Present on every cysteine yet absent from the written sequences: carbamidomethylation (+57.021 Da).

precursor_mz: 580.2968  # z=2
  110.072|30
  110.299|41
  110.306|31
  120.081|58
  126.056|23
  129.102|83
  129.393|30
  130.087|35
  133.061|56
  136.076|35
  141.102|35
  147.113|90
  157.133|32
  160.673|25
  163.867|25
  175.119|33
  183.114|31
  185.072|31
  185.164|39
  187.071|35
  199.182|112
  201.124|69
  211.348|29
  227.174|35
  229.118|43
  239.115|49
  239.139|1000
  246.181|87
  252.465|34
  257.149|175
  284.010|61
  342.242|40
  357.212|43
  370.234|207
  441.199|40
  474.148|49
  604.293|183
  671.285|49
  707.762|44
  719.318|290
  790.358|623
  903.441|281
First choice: [+42.0106]-TILADNDEVK
Confidence: 99%
Close rivals: -
Modified residues: acetylation on the N-terminus
Explained intensity: 80%
Backbone bonds with an ion: 6 of 9
Protein match: E3 ubiquitin-protein ligase Jade-2 (JADE2, Q9NQC1)
Order not fixed by the main ion series: T1-I2, N6-E8
Annotation: 147.113 [y1], 246.181 [y2], 604.293 [y5], 719.318 [y6], 790.358 [y7], 903.441 [y8], 257.149 [b2], 370.234 [b3], 129.102 [y1-H2O], 130.087 [y1-NH3], 357.212 [y3-H2O], 239.139 [b2-H2O], 342.242 [a3], 187.071 [int AD], 199.182 [int IL-CO], 201.124 [int EV-CO], 227.174 [int IL], 229.118 [int EV], 474.148 [int DNDE]

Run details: Organism: Homo sapiens. The sample was digested using trypsin. The spectra were recorded with HCD fragmentation.